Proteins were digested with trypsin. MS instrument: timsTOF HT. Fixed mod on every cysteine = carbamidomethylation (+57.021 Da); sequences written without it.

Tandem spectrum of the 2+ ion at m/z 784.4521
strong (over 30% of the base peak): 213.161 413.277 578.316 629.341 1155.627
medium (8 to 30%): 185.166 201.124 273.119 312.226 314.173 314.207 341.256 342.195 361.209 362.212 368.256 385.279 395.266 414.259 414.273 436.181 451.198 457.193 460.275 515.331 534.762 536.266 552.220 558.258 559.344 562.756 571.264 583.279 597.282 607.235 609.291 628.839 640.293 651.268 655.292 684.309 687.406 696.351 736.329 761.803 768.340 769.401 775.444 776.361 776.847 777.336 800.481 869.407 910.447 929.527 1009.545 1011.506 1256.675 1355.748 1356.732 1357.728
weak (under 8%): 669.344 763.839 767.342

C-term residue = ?
Lysine (K)

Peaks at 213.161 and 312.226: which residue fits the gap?
Observed difference: 99.065. Matching residue: valine (V). Residue mass: 99.068.

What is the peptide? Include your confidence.
#1 VIVTPEELQVVDVK [99%]

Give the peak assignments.
a2 185.166, internal VT 201.124, b2 213.161, b3 312.226, internal VVD 314.173, internal IVT 314.207, y3 361.209, a4 385.279, b4-H2O 395.266, b4 413.277, internal TPEE 457.193, y4 460.275, y5 559.344, y10(2+) 578.316, y11(2+) 628.839, y6 687.406, internal PEELQV 696.351, precursor-H2O(2+) 775.444, y7 800.481, y8 929.527, b9 1009.545, y10 1155.627, y11 1256.675, y12 1355.748

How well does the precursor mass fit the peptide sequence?
Theory gives m/z 784.4507; the error is then +1.8 ppm.

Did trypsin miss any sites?
Count: 0.

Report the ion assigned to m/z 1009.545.
Ion: b9. m/z: 1009.545. Corresponds to the first 9 residues (VIVTPEELQ), charge 1+.

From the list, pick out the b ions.
b2, b3, b4 and b9.